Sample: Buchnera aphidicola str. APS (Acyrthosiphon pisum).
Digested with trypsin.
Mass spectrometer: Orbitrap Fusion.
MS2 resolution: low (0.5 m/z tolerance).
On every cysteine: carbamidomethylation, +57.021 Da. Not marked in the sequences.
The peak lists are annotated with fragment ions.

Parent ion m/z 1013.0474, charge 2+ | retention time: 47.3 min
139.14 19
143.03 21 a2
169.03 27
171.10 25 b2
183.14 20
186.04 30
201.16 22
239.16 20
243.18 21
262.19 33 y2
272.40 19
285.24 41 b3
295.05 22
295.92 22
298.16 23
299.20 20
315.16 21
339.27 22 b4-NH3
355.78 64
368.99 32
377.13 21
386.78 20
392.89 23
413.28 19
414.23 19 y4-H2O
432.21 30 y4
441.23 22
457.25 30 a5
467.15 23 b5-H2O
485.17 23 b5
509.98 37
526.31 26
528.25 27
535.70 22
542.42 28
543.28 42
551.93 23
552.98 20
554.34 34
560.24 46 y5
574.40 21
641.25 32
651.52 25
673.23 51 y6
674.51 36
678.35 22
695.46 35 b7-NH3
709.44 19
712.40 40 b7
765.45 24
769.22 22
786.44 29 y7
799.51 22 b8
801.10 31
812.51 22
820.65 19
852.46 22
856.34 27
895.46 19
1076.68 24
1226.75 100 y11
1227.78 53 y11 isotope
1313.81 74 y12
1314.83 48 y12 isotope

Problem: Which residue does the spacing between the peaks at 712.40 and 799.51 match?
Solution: A gap of 87.11 fits serine (S), residue mass 87.03.

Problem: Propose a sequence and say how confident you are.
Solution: GINAENLSPTEIIIQGIDK
How sure: very strong

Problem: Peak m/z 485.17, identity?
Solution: That's b5 at m/z 485.17, in other words the first 5 residues (GINAE), charge 1+.

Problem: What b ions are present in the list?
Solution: b2, b3, b5, b7 and b8.

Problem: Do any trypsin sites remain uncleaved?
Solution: Zero missed sites.